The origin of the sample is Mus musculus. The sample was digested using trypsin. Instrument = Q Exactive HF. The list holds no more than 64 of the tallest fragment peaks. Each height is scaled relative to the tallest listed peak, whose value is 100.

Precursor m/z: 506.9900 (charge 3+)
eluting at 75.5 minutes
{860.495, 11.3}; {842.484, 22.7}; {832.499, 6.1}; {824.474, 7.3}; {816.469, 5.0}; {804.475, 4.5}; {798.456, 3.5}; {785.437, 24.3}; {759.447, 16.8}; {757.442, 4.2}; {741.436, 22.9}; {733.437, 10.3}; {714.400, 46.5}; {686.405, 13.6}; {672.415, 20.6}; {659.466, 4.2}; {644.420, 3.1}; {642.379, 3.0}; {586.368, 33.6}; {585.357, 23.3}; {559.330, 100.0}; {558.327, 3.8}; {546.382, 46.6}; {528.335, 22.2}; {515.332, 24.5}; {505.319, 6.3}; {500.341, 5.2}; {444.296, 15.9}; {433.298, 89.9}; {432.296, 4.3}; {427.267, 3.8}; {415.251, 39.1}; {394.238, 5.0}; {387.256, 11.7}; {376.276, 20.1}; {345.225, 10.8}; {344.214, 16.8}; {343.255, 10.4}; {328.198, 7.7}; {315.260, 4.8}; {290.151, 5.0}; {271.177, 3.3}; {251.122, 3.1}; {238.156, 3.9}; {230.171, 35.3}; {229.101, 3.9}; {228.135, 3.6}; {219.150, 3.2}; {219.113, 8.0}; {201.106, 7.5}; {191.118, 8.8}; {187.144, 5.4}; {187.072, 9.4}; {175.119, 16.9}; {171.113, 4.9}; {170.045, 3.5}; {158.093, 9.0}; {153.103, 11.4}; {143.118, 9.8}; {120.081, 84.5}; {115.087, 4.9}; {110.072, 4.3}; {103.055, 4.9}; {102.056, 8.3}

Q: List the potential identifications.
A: [TMT6plex]-LTDISTIIGK[TMT6plex] 0.99

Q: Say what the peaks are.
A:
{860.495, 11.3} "b6+"; {842.484, 22.7} "b6-H2O+"; {832.499, 6.1} "a6+"; {824.474, 7.3} "?"; {816.469, 5.0} "?"; {804.475, 4.5} "?"; {798.456, 3.5} "?"; {785.437, 24.3} "?"; {759.447, 16.8} "b5+"; {757.442, 4.2} "?"; {741.436, 22.9} "b5-H2O+"; {733.437, 10.3} "?"; {714.400, 46.5} "?"; {686.405, 13.6} "?"; {672.415, 20.6} "b4+"; {659.466, 4.2} "y4+"; {644.420, 3.1} "a4+"; {642.379, 3.0} "?"; {586.368, 33.6} "?"; {585.357, 23.3} "?"; {559.330, 100.0} "b3+"; {558.327, 3.8} "?"; {546.382, 46.6} "y3+"; {528.335, 22.2} "?"; {515.332, 24.5} "?"; {505.319, 6.3} "?"; {500.341, 5.2} "?"; {444.296, 15.9} "?"; {433.298, 89.9} "y2+"; {432.296, 4.3} "?"; {427.267, 3.8} "?"; {415.251, 39.1} "?"; {394.238, 5.0} "?"; {387.256, 11.7} "?"; {376.276, 20.1} "y1+"; {345.225, 10.8} "?"; {344.214, 16.8} "?"; {343.255, 10.4} "b1+"; {328.198, 7.7} "?"; {315.260, 4.8} "a1+"; {290.151, 5.0} "?"; {271.177, 3.3} "?"; {251.122, 3.1} "?"; {238.156, 3.9} "?"; {230.171, 35.3} "tag ion"; {229.101, 3.9} "?"; {228.135, 3.6} "?"; {219.150, 3.2} "?"; {219.113, 8.0} "?"; {201.106, 7.5} "?"; {191.118, 8.8} "?"; {187.144, 5.4} "?"; {187.072, 9.4} "?"; {175.119, 16.9} "?"; {171.113, 4.9} "?"; {170.045, 3.5} "?"; {158.093, 9.0} "?"; {153.103, 11.4} "?"; {143.118, 9.8} "?"; {120.081, 84.5} "?"; {115.087, 4.9} "?"; {110.072, 4.3} "?"; {103.055, 4.9} "?"; {102.056, 8.3} "?"
Apparently also in the isolation window: [TMT6plex]-NAIGEAFAAVGLR, charge 3, m/z 506.63; its peaks: 175.119 (y1+), 345.225 (y3+), 415.251 (b2+), 444.296 (y4+), 515.332 (y5+), 528.335 (b3+), 585.357 (b4+), 586.368 (y6+), 714.400 (b5+), 733.437 (y7+), 785.437 (b6+), 804.475 (y8+)